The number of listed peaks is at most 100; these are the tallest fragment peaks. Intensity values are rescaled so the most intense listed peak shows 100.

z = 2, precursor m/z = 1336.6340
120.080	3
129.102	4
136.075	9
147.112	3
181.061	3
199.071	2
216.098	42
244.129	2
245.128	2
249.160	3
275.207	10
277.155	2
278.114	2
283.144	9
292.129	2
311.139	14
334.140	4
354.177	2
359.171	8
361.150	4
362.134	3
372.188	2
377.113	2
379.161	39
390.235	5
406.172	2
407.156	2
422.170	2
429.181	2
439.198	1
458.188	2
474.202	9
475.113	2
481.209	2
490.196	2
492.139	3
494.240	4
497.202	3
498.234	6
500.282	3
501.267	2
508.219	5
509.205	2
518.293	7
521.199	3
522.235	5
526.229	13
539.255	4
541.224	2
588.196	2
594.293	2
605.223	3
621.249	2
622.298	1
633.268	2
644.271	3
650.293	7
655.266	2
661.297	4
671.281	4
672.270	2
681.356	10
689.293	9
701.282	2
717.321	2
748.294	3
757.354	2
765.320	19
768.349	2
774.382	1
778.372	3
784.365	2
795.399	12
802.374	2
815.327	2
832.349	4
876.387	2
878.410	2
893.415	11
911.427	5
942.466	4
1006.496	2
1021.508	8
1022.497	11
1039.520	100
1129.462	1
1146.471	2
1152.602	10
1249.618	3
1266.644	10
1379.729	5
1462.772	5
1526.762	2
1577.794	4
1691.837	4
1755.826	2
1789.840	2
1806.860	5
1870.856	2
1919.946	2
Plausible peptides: {"SQYFYIDNDM(ox)INIPFNYQDKK": "90%"}
Formula: C122H174N28O38S; Theoretical neutral mass: 2671.2265 Da; Explained intensity: 85%; Bonds covered: 18 of 20; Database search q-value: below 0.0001
Peak identities: immonium F at 120.080; y1-H2O at 129.102; immonium Y at 136.075; y1 at 147.112; b2-NH3 at 199.071; b2 at 216.098; int(DK) at 244.129; int(PF) at 245.128; int(YI-CO) at 249.160; y2 at 275.207; int(YI) at 277.155; int(NY) at 278.114; int(YF-CO) at 283.144; int(QY) at 292.129; int(YF) at 311.139; int(PFN) at 359.171; b3-H2O at 361.150; b3-NH3 at 362.134; int(QDK) at 372.188; int(NDM(ox)) at 377.113; b3 at 379.161; y3 at 390.235; int(NYQ) at 406.172; int(YQD) at 407.156; int(QYF) at 439.198; int(IDND) at 458.188; int(YFY) at 474.202; int(NDM(ox)I) at 490.196; int(DNDM(ox)) at 492.139; a4 at 498.234; y4-H2O at 500.282; y4-NH3 at 501.267; b4-H2O at 508.219; b4-NH3 at 509.205; y4 at 518.293; int(NYQD) at 521.199; int(PFNY) at 522.235; b4 at 526.229; int(PFNYQ) at 650.293; a5 at 661.297; b5-H2O at 671.281; b5-NH3 at 672.270; y5 at 681.356; b5 at 689.293; int(PFNYQD) at 765.320; a6 at 774.382; y6-NH3 at 778.372; b6-H2O at 784.365; y6 at 795.399; b6 at 802.374; y7 at 942.466; y8-H2O at 1021.508; y8-NH3 at 1022.497; y8 at 1039.520; b9 at 1146.471; y9 at 1152.602; y10-NH3 at 1249.618; y10 at 1266.644; y11 at 1379.729; y12-CH4SO at 1462.772; y12 at 1526.762; y13-CH4SO at 1577.794; y14-CH4SO at 1691.837; y14 at 1755.826; y15-CH4SO at 1806.860; y15 at 1870.856; y16-CH4SO at 1919.946

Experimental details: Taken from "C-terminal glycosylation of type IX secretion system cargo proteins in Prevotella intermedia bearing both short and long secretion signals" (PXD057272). Source species: Prevotella intermedia ATCC 25611 = DSM 20706. Experimental condition: strain: ATCC 25611; medium: brain-heart infusion and tryptic soy broth with hemin, vitamin K and cysteine; time: 24 h growth. Enzyme used for proteolysis: trypsin. The instrument was Orbitrap Fusion Lumos.